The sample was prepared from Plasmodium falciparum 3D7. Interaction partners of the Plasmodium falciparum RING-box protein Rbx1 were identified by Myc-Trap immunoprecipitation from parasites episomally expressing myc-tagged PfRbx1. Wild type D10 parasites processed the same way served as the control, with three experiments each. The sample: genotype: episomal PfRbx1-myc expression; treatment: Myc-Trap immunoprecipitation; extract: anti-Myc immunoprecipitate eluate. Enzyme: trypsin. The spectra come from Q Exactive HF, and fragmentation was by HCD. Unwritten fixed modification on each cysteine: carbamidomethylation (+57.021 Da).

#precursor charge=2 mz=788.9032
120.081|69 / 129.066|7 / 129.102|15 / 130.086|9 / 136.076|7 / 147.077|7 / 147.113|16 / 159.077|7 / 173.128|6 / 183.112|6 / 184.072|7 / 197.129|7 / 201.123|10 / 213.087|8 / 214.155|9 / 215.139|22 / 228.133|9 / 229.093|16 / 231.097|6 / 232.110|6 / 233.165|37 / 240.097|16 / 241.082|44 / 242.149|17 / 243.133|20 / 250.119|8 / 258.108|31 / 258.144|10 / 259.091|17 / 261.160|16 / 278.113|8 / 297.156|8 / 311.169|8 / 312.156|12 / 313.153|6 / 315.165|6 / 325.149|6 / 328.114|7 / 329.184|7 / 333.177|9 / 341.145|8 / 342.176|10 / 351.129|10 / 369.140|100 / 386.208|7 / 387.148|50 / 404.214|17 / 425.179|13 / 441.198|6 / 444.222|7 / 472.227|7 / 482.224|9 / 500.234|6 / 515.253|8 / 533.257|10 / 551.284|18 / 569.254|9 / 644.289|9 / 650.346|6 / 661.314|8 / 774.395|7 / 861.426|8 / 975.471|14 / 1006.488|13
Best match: FLNNINSLQEQEK
Probability correct: 0.99
Formula: C68H109N19O24
Mass error: +1.6 ppm
Bond coverage: 8 of 12
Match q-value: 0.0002
Organism: Plasmodium falciparum
Observed mass: 1575.792 Da
Residues the ladder does not order: F1-L2, N3-I5, Q11-E12
Peak labels: imm(F) (120.081) | y(1)-H2O (129.102) | y(1)-NH3 (130.086) | y(1) (147.113) | a(2) (233.165) | y(2)-H2O (258.144) | b(2) (261.160) | internal INS-H2O (297.156) | internal SLQ-H2O (311.169) | internal INS (315.165) | internal SLQ (329.184) | internal LNN (342.176) | internal EQE-H2O (369.140) | y(3)-H2O (386.208) | internal EQE (387.148) | y(3) (404.214) | y(4) (533.257) | y(5)-NH3 (644.289) | y(5) (661.314) | y(6) (774.395) | y(7) (861.426) | y(8) (975.471)